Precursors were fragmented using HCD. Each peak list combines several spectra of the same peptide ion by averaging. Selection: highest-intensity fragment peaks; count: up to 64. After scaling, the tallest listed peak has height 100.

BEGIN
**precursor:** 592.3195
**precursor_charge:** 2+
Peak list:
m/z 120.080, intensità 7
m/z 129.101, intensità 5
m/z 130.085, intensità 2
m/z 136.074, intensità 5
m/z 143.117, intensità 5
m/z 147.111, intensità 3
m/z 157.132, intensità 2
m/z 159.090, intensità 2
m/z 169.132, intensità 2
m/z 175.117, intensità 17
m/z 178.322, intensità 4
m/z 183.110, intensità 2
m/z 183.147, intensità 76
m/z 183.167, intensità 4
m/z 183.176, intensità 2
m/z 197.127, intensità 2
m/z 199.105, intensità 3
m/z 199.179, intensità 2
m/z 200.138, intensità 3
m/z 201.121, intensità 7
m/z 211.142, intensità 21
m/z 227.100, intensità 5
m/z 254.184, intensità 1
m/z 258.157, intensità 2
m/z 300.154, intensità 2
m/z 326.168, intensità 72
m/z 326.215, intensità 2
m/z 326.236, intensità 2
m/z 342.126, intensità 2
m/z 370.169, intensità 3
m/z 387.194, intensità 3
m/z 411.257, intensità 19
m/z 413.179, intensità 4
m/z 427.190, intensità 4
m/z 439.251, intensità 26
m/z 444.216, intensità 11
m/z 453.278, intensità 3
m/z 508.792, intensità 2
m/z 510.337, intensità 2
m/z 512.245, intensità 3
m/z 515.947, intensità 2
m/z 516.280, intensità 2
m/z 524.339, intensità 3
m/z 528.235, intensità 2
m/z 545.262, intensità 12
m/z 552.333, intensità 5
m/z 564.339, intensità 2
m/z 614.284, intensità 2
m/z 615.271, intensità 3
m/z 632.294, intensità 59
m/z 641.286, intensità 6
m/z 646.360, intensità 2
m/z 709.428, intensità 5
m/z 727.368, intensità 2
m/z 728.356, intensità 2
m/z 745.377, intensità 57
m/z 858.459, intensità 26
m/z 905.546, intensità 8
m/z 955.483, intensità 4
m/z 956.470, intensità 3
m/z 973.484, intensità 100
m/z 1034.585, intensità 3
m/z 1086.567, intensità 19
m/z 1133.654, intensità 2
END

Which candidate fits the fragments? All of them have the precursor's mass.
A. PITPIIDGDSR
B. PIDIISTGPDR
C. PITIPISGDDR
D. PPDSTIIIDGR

B, PIDIISTGPDR. Counting the matched b and y ions gives 4 for A, 13 for B, 4 for C and 2 for D.

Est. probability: 99%
Fragment matches: y1 at 175.117; y3 at 387.194; y4 at 444.216; y5 at 545.262; y6 at 632.294; y7 at 745.377; y8 at 858.459; y9 at 973.484; y10 at 1086.567; b2 at 211.142; b3 at 326.168; b4 at 439.251; b5 at 552.333; y3-NH3 at 370.169; y4-NH3 at 427.190; y5-NH3 at 528.235; y6-H2O at 614.284; y6-NH3 at 615.271; y7-H2O at 727.368; y7-NH3 at 728.356; y9-H2O at 955.483; a2 at 183.147; a4 at 411.257; a5 at 524.339; int(IS-H2O) at 183.110; int(IS) at 201.121; y9-H2O 13C at 956.470